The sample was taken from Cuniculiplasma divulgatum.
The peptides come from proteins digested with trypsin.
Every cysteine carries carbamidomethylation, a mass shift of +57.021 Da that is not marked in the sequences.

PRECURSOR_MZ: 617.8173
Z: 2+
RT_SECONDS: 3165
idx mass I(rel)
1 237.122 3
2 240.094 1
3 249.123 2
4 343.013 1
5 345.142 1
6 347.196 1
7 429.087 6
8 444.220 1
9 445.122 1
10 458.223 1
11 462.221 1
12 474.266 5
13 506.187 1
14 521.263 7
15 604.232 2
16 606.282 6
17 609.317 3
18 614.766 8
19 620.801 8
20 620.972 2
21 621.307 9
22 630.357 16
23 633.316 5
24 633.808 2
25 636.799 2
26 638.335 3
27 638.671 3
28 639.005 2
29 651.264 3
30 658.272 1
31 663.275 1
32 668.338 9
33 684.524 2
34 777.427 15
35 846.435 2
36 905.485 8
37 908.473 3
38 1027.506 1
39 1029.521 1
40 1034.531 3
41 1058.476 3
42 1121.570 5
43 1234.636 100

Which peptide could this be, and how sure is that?
- ISEQFGVLGER (0.90)

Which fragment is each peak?
345.142 is internal SEQ, 458.223 is b4, 474.266 is y4, 609.317 is p-17^2, 630.357 is y6, 777.427 is y7, 905.485 is y8, 1034.531 is y9, 1121.570 is y10

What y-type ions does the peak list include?
y4, y6, y7, y8, y9 and y10.

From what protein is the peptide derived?
thioredoxin-dependent peroxiredoxin (CSP5_0227, A0A1N5SHD2), residues 100 to 110; number of other genes with the same peptide: 1.